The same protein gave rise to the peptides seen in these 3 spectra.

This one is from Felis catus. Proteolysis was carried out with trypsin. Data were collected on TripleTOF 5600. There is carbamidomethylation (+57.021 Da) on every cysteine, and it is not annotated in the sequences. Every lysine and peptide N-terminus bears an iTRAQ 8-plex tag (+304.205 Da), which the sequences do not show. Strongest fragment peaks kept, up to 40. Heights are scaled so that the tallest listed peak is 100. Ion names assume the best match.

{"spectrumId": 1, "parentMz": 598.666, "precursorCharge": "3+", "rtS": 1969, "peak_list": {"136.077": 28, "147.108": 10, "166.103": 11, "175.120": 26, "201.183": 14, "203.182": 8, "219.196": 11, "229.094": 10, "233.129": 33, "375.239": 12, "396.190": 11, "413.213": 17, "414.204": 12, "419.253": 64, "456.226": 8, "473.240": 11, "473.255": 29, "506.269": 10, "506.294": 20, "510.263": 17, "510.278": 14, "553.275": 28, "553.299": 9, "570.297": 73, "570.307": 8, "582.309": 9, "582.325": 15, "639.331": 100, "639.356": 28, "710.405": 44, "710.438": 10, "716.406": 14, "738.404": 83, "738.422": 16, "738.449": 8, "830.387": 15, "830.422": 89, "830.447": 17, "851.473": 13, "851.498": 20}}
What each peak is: Imm-Y at 136.077 | y1 at 175.120 | b1 at 419.253 | y4-NH3 at 456.226 | y4 at 473.240 | y5-NH3 at 553.275 | y5 at 570.297 | b2 at 582.325 | b3 at 639.331 | b4 at 738.404 | y7 at 830.422 | b5 at 851.498
Candidates:
* NYGVIIPYPPSNR (confident)

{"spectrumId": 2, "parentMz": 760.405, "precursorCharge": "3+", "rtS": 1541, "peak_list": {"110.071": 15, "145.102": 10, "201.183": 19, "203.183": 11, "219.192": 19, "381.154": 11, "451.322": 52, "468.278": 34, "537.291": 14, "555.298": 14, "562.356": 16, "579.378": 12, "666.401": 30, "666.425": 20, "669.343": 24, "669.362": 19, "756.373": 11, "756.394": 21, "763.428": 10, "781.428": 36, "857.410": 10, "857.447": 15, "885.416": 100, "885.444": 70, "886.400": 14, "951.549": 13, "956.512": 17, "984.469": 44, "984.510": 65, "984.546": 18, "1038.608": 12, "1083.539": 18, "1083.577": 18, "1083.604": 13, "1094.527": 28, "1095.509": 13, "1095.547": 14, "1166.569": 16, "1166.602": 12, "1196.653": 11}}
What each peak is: y1 at 451.322 | b1 at 468.278 | b2-H2O at 537.291 | b2 at 555.298 | y2-NH3 at 562.356 | y2 at 579.378 | y3 at 666.401 | b3 at 669.343 | b4 at 756.373 | y4-H2O at 763.428 | y4 at 781.428 | b5 at 885.416 | y6 at 951.549 | b6 at 984.510 | b7 at 1083.577 | b8-H2O at 1166.602 | y9 at 1196.653
Candidates:
* YSNSEVVTGSGLDSQK (confident)

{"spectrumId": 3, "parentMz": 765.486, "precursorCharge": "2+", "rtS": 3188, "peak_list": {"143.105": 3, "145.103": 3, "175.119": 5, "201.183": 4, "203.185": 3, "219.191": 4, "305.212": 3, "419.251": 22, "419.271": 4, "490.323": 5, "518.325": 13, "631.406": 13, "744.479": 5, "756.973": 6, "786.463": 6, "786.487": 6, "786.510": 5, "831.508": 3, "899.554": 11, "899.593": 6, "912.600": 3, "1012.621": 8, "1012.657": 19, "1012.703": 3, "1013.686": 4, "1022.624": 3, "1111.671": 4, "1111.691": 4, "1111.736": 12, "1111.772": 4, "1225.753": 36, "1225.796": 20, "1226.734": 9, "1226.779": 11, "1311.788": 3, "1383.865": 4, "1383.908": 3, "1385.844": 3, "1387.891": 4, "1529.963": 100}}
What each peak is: y1 at 175.119 | cleaved tag at 305.212 | b1 at 419.251 | a2 at 490.323 | b2 at 518.325 | b3 at 631.406 | b4 at 744.479 | parent-NH3++ at 756.973 | y7 at 786.487 | b5 at 831.508 | y8 at 899.554 | b6-H2O at 912.600 | y9 at 1012.657 | y10 at 1111.736 | b9-NH3 at 1225.753 | parent at 1529.963
Candidates:
* NVLISVLQAIR (confident)

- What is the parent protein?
  Cytoplasmic FMR1-interacting protein (CYFIP2, A0ABI7WWW9).

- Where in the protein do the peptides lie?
  YSNSEVVTGSGLDSQK (423-438), NVLISVLQAIR (561-571), NYGVIIPYPPSNR (814-826).

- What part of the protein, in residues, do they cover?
  The protein has 1321 residues and they cover 40 of them (3%).